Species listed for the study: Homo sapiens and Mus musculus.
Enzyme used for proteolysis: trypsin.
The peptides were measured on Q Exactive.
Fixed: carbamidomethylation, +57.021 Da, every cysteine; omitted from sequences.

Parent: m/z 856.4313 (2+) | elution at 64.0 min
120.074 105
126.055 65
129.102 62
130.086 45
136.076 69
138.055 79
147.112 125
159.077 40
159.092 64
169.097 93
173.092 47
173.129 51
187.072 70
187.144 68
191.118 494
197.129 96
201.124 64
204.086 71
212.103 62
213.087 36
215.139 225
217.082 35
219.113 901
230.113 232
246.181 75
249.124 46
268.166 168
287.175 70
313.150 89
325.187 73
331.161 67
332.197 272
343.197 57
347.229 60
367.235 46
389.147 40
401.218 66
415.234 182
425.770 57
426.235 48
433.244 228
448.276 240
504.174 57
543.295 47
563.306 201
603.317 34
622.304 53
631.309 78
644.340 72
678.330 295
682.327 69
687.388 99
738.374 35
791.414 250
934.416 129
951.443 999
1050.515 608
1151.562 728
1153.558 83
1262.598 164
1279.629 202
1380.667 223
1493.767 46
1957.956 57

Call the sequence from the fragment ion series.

For the precursor at m/z 856.4313 in charge state 2+, the neutral mass is 1710.848 Da.

With water plus a proton (19.018) as the starting point, the y ladder from the C-terminus reads:
y1 147.112: +128.094 = K
y2 246.181: +99.069 = V
y3 347.229: +101.048 = T
y4 448.276: +101.047 = T
y5 563.306: +115.030 = D
y6 678.330: +115.024 = D
y7 791.414: +113.084 = L/I
y8 951.443: +160.029 = C(+57.02)
y9 1050.515: +99.072 = V
y10 1151.562: +101.047 = T
y11 1279.629: +128.067 = Q
y12 1380.667: +101.038 = T
MH+ - last y ion: 331.19 = a gap of unknown composition

b ladder from the N-terminus, baseline proton = 1.007:
b2 219.113: +218.106 = maybe A + F; order not shown
b3 332.197: +113.084 = L/I
b4 433.244: +101.047 = T

Putting the steps together: <218.106>LTQTVCLDDTTVK. This is not a full sequence. L stands for leucine or isoleucine, which have the same mass.

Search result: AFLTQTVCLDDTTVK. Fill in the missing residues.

Gap 218.106 -> AF (218.106)
The whole peptide comes to 1710.850 Da, against 1710.848 measured.

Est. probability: 99%
Marked peaks:
- y1-H2O, 129.102
- y1-NH3, 130.086
- y1, 147.112
- TV-CO internal, 173.129
- LT-CO internal, 187.144
- a2, 191.118
- LT-H2O internal, 197.129
- TV internal, 201.124
- TQ-H2O internal, 212.103
- LT internal, 215.139
- DT internal, 217.082
- b2, 219.113
- TQ internal, 230.113
- y2, 246.181
- TQT-H2O internal, 313.150
- LTQ-H2O internal, 325.187
- TQT internal, 331.161
- b3, 332.197
- LTQ internal, 343.197
- y3, 347.229
- CLD internal, 389.147
- b4-H2O, 415.234
- b4, 433.244
- y4, 448.276
- CLDD internal, 504.174
- b5-H2O, 543.295
- y5, 563.306
- y11-H2O++, 631.309
- b6-H2O, 644.340
- y6, 678.330
- y12-NH3++, 682.327
- y13-H2O++, 738.374
- y7, 791.414
- y8-NH3, 934.416
- y8, 951.443
- y9, 1050.515
- y10, 1151.562
- y11-NH3, 1262.598
- y11, 1279.629
- y12, 1380.667